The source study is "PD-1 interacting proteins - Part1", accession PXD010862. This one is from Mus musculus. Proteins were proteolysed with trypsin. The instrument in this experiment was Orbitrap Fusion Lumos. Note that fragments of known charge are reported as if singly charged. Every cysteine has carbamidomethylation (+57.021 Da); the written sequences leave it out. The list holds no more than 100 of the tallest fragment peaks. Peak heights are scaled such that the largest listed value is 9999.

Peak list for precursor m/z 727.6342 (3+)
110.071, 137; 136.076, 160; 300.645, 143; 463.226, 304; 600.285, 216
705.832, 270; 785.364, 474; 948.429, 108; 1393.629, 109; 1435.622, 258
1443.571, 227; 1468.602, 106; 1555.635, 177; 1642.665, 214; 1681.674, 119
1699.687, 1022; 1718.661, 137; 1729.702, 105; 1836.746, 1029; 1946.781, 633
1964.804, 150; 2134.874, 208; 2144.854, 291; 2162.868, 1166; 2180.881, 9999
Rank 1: SEQHGSSSGSS(+27.99)SSYGQHGSGSR
ID confidence: 5%
Other contenders: SEQHGSSSGSSS(+27.99)SYGQHGSGSR (prob. 5%); SEQHGSSSGSSSS(+27.99)YGQHGSGSR (prob. 5%); SEQHGSSSGS(+27.99)SSSYGQHGSGSR (prob. 5%)
The peaks do not settle the modification site.
Peak identities, taking the likeliest candidate: 2180.881 precursor; 1836.746 y19; 1699.687 y18; 1946.781 y20-H2O; 785.364 y8; 463.226 y5; 600.285 y6; 1642.665 y17; 1555.635 y16; 136.076 Imm-Y; 1964.804 y20; 300.645 y6++; 110.071 Imm-H; 1718.661 b17; 1681.674 y18-H2O; 948.429 y9; 1468.602 y15